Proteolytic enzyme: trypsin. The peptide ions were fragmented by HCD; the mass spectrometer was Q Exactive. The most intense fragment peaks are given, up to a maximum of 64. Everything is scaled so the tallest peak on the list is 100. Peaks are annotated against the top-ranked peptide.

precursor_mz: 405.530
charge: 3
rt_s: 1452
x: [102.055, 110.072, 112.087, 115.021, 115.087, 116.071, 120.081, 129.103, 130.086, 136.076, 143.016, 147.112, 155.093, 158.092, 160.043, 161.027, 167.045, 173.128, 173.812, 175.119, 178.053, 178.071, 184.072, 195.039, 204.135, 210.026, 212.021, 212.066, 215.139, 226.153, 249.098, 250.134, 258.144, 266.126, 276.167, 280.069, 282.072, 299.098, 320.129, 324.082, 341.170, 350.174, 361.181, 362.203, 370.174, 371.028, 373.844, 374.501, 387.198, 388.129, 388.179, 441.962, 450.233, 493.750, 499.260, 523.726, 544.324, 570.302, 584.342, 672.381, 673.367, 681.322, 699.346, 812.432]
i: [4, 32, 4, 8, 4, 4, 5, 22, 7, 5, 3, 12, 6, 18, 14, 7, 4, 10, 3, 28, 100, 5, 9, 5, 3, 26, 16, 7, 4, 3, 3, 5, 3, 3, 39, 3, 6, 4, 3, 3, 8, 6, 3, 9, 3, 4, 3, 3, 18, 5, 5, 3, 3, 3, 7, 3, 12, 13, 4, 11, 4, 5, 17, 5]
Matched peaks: {"102.055": "immonium E", "110.072": "immonium H", "116.071": "y2-17^2+", "129.103": "y1-18", "130.086": "y1-17", "147.112": "y1", "212.066": "b2-17", "250.134": "y4^2+", "299.098": "b3-17", "341.170": "y6-18^2+", "350.174": "y6^2+", "362.203": "y3", "450.233": "y8^2+", "493.750": "y9^2+", "499.260": "y4", "570.302": "y5", "681.322": "y6-18", "699.346": "y6", "812.432": "y7"}
Candidate: NNSSIEAHNTK
Posterior probability: 0.99
Alternatives: nothing close
PTMs: none | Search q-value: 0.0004 | Observed mass: 1213.568 Da